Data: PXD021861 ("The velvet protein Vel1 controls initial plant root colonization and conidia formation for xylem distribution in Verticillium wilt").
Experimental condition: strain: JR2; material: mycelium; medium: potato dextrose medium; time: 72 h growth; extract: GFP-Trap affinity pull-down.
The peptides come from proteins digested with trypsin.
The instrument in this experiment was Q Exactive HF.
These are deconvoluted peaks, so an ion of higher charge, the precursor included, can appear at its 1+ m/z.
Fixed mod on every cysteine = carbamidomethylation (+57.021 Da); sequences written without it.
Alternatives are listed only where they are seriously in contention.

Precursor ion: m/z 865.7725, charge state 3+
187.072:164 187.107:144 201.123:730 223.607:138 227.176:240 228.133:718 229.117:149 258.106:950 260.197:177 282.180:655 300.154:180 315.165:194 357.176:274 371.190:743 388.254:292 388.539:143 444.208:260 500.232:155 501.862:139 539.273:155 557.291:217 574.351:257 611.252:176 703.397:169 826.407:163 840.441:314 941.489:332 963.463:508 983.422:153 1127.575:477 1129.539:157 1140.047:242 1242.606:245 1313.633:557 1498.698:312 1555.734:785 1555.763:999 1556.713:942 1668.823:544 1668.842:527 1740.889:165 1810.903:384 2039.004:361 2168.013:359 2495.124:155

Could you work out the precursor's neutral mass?
2594.296 Da, i.e. (m/z − 1.00728) × 3.

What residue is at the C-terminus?
Lysine (K)

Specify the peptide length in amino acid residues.
It contains 24 residues.

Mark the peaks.
260.20 (y2 +LK), 388.25 (y3 +Q), 574.35 (y5 +SV), 703.40 (y6 +E), 840.44 (y7 +H), 941.49 (y8 +T), 1127.58 (y9 +W), 1242.61 (y10 +D), 1313.63 (y11 +A), 1555.76 (y14 +GGQ), 1668.84 (y15 +L), 1810.90 (y17 +AA), 963.46 (y18²⁺ +D), 2039.00 (y19 +I), 201.12 (b2 +IS), 557.29 (b5 +VQE), 826.41 (y15-NH3²⁺), 1140.05 (y21-NH3²⁺), 282.18 (b3-H2O), 539.27 (b5-H2O), 187.07 (int. DA), 187.11 (int. SV), 228.13 (int. VQ), 229.12 (int. ID), 258.11 (int. QE), 300.15 (int. IDA), 315.17 (int. SVQ), 357.18 (int. VQE), 371.19 (int. QEI), 444.21 (int. SVQE)

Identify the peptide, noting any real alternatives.
* ISVQEIDAALGGQADWTHESVQLK: secure, 99%

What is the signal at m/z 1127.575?
Peak at m/z 1127.575, assigned y9: the last 9 residues (WTHESVQLK), charge 1+.

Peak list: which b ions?
b2 and b5.